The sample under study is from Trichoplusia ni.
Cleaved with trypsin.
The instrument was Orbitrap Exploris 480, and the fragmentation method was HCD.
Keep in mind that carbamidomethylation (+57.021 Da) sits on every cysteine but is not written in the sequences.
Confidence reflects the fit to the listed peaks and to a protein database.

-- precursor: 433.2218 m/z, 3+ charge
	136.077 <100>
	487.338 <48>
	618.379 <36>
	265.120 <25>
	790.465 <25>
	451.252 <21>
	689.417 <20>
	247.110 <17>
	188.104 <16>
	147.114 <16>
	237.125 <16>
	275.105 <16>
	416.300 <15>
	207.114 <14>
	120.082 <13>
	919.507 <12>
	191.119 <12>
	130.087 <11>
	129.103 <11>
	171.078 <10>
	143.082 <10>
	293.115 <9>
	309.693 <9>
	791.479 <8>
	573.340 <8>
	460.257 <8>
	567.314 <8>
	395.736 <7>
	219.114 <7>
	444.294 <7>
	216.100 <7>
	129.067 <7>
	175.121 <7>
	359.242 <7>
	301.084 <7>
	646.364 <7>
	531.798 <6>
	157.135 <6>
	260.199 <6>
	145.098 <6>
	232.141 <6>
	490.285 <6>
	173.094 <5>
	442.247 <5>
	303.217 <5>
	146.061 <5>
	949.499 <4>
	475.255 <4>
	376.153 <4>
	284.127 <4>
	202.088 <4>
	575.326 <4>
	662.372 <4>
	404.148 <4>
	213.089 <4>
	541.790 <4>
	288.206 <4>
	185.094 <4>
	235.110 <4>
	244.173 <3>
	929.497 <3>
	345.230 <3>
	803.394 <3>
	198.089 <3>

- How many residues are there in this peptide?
  Length: 11 residues.

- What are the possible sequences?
  NTYETAMAIRK
Match confidence: 99%
Other contenders: none

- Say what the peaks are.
  129.103 is y1-H2O, 130.087 is y1-NH3, 136.077 is imm Y, 145.098 is int. TA-CO, 147.114 is y1, 173.094 is int. TA, 188.104 is a2, 198.089 is b2-H2O, 216.100 is b2, 237.125 is int. TY-CO, 244.173 is y4(2+), 247.110 is int. TY-H2O, 265.120 is int. TY, 275.105 is int. YE-H2O, 293.115 is int. YE, 303.217 is y2, 309.693 is y5(2+), 395.736 is y7(2+), 416.300 is y3, 451.252 is y8-H2O(2+), 460.257 is y8(2+), 487.338 is y4, 541.790 is y9(2+), 618.379 is y5, 689.417 is y6, 790.465 is y7, 919.507 is y8

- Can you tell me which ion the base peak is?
  m/z 136.077: imm Y, the immonium ion of tyrosine.

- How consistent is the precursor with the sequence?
  The computed m/z is 433.2238; the error is therefore -4.7 ppm.

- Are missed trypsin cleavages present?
  Missed cleavages: 1; C-terminal to R10.